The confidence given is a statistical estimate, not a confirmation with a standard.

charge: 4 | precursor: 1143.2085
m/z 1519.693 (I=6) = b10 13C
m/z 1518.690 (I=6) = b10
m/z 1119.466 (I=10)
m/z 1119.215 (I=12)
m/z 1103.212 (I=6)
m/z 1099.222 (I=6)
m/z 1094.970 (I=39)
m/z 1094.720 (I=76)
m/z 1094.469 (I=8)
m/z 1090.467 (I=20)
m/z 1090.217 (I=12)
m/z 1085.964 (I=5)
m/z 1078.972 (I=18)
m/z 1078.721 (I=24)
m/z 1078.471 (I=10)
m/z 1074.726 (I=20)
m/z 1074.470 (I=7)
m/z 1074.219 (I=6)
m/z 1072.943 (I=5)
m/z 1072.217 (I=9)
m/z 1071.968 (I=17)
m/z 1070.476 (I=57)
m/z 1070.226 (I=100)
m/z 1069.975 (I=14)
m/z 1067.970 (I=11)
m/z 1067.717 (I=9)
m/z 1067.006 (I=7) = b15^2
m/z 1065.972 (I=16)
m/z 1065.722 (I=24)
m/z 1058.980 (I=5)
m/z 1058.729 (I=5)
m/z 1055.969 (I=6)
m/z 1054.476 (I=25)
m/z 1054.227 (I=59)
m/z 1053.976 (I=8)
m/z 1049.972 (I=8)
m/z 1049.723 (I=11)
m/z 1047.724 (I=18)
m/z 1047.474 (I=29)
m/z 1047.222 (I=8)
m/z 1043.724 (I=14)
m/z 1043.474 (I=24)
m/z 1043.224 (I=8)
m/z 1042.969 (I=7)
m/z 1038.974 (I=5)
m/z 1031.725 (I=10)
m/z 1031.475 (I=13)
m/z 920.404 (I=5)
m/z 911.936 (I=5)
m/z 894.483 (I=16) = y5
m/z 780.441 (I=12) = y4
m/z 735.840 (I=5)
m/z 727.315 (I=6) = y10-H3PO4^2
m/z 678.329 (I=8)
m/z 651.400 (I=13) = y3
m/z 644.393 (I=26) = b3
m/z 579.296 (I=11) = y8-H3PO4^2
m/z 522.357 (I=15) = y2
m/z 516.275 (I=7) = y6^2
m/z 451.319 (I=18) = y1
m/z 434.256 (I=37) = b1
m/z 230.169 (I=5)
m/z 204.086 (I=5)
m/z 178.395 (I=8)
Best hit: [+304.2071]-EPIPEEQEM[+15.9949]DFRPVDEGEEC[+57.0215]S[+79.9663]DS[+79.9663]EGS[+79.9663]HNEEAK[+304.2071]
Reliability: medium, 80%
Alternative assignments: none
Observed mass: 4568.805 Da

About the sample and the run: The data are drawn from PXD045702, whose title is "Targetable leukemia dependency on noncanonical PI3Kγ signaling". Organism: Homo sapiens. The study examines the dependency of acute leukemia cells on noncanonical PI3Kγ signaling, including PAK1 as a substrate, and the effects of the PI3Kγ inhibitor eganelisib. These runs are two injections of one TMTpro-18plex multiplexed phosphopeptide-enriched sample, so the conditions are mixed within each run. Sample conditions: extract: phosphopeptide enrichment (Fe-NTA). Enzyme used for proteolysis: trypsin. The instrument in this experiment was Orbitrap Fusion Lumos; ions were fragmented by HCD.